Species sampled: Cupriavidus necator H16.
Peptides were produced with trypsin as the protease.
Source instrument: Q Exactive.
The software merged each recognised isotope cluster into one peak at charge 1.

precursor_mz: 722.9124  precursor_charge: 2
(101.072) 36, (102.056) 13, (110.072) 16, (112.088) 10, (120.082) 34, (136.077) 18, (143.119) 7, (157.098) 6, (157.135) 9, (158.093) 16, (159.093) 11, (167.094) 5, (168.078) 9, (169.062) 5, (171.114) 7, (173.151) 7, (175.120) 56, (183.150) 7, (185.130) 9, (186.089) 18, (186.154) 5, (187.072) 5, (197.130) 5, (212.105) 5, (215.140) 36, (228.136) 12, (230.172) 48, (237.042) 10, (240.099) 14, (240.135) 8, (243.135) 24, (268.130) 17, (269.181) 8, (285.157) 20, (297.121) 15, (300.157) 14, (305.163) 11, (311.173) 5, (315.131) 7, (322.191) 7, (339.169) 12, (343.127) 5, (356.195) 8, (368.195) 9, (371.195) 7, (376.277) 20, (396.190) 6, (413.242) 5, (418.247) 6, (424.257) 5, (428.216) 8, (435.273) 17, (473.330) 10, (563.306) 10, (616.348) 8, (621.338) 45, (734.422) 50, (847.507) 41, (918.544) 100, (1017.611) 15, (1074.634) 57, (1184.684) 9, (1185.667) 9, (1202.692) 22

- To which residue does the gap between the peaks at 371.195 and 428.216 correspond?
  A gap of 57.021 fits glycine (G), residue mass 57.021.

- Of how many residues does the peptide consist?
  A total of 13 residues.

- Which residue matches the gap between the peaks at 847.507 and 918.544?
  Between the peaks lies a gap of 71.037, matching alanine (A), for which the residue mass is 71.037.

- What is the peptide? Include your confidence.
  {"IEQGVAILGELFR": 0.99}

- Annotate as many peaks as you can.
  918.544 y8
1074.634 y10
175.120 y1
734.422 y6
621.338 y5
847.507 y7
101.072 imm. Q
215.140 a2
120.082 imm. F
243.135 b2
1202.692 y11
285.157 internal QGV
186.089 internal QG
435.273 y3
158.093 y1-NH3
1017.611 y9
297.121 internal EQG-H2O
300.157 internal LGE
102.056 imm. E
228.136 internal GVA
305.163 y2-NH3
112.088 imm. R-NH3
1185.667 y11-NH3
157.135 internal AI-CO
1184.684 y11-H2O
185.130 internal AI
428.216 b4
356.195 internal QGVA
371.195 b3
143.119 internal VA-CO
171.114 internal VA
322.191 y2
315.131 internal EQG
157.098 internal GV
418.247 y3-NH3
187.072 internal GE
424.257 y7++
413.242 internal ILGE
169.062 internal GE-H2O